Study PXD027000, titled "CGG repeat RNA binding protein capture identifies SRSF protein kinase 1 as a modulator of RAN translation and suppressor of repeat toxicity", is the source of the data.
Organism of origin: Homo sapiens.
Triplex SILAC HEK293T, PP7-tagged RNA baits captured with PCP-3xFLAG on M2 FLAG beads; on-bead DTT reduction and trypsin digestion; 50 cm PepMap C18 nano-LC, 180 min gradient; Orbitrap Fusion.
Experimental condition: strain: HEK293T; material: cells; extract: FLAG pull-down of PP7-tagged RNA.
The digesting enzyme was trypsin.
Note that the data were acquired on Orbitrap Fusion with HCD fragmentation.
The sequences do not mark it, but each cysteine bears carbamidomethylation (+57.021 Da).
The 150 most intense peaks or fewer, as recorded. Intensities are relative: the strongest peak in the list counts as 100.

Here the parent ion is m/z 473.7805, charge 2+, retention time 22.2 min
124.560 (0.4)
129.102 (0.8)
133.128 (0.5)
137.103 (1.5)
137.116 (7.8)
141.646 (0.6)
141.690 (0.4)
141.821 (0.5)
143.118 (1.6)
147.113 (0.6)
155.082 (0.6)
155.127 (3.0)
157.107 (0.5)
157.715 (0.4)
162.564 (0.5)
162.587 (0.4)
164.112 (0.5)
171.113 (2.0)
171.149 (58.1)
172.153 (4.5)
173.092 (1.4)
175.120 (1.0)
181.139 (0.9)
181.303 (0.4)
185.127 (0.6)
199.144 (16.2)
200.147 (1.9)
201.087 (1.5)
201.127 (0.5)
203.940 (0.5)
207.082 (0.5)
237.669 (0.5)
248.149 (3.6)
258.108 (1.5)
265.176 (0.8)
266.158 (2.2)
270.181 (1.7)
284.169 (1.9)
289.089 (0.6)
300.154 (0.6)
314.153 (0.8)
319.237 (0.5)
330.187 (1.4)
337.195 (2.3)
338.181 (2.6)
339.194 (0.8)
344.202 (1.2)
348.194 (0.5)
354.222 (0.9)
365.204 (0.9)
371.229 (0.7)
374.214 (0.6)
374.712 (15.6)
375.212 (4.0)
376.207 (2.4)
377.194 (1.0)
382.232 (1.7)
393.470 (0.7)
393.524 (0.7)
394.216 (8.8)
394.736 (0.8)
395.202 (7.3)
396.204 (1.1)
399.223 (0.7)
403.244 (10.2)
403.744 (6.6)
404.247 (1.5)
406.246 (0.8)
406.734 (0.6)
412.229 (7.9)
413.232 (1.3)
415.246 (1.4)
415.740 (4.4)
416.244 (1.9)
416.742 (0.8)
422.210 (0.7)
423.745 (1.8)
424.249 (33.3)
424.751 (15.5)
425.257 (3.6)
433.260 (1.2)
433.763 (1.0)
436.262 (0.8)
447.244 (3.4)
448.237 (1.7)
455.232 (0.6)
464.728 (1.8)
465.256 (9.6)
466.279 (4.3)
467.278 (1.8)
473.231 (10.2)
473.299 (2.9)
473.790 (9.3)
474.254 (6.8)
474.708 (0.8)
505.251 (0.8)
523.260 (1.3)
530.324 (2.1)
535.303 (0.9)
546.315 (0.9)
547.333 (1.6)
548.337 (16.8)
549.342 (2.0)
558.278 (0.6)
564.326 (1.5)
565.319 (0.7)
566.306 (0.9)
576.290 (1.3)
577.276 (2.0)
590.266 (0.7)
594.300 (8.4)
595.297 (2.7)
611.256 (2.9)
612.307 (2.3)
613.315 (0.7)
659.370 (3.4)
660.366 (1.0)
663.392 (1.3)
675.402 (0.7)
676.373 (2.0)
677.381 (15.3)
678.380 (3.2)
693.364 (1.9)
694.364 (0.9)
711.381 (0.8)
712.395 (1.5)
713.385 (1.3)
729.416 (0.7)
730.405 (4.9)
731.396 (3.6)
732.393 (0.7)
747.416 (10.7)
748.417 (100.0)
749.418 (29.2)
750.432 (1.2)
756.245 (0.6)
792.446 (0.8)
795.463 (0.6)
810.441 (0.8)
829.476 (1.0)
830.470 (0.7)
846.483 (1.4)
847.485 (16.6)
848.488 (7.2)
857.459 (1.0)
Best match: VVAEK[Label:13C(6)15N(2)]QEK[Label:13C(6)15N(2)]
Match probability: 99%
Modifications: a heavy SILAC label on K5 and a heavy SILAC label on K8 | Chemical formula: C28[13C]12H71N7[15N]4O14 | Monoisotopic mass: 945.5466 Da | Precursor error: -0.2 ppm | Intensity explained: 72% | Neutral mass: 945.546 Da | Residues whose order the peaks leave open: none
Labelled peaks: 137.116 is y1-18 | 143.118 is int VA-28 | 155.127 is y1 | 171.113 is int VA | 171.149 is a2 | 172.153 is a2 13C | 173.092 is int AE-28 | 199.144 is b2 | 200.147 is b2 13C | 201.087 is int AE | 258.108 is int QE | 265.176 is int K[Label:13C(6)15N(2)]Q | 266.158 is y2-18 | 270.181 is b3 | 284.169 is y2 | 300.154 is int VAE | 330.187 is y5-18^2+ | 337.195 is int AEK[Label:13C(6)15N(2)] | 339.194 is y5^2+ | 371.229 is a4 | 374.712 is y6^2+ | 375.212 is y6^2+ 13C | 394.216 is y3-18 | 395.202 is y3-17 | 396.204 is y3-17 13C | 399.223 is b4 | 412.229 is y3 | 413.232 is y3 13C | 415.246 is y7-18^2+ | 424.249 is y7^2+ | 424.751 is y7^2+ 13C | 425.257 is y7^2+ 13C2 | 436.262 is int VAEK[Label:13C(6)15N(2)] | 465.256 is int AEK[Label:13C(6)15N(2)]Q | 523.260 is int EK[Label:13C(6)15N(2)]QE | 530.324 is y4-18 | 548.337 is y4 | 549.342 is y4 13C | 659.370 is y5-18 | 663.392 is b6 | 677.381 is y5 | 678.380 is y5 13C | 730.405 is y6-18 | 731.396 is y6-17 | 732.393 is y6-17 13C | 748.417 is y6 | 749.418 is y6 13C | 829.476 is y7-18 | 847.485 is y7 | 848.488 is y7 13C